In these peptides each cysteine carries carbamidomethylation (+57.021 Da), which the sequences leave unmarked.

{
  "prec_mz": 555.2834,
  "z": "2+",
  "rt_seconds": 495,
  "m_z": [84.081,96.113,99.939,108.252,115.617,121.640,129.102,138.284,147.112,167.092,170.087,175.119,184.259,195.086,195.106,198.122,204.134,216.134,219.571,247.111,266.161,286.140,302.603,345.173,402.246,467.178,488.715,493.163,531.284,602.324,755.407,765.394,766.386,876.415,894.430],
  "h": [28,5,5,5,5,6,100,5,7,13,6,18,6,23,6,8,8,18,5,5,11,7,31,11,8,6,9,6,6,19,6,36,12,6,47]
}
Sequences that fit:
* SKEYAEINR	near certain
Intensity explained: 41%; Organism: Aspergillus brasiliensis; Precursor neutral mass: 1108.552 Da
Annotated peaks:
84.081: immonium K-NH3
175.119: y1
198.122: b2-H2O
216.134: b2
345.173: b3
402.246: y3
531.284: y4
602.324: y5
765.394: y6
876.415: y7-H2O
894.430: y7

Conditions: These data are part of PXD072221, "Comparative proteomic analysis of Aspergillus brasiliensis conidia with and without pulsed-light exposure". Sample species: Aspergillus brasiliensis CBS 101740. Shotgun proteomics compared Aspergillus brasiliensis conidia exposed to a high-fluence pulsed-light treatment (xenon lamp) with untreated conidia, to assess molecular alterations such as oxidative damage. Four biological replicates per condition, label-free. The sample: strain: CBS 101740; material: conidia; treatment: untreated control; dose: 0 J/cm2. Enzyme: trypsin. The experiment used Q Exactive HF as its mass spectrometer.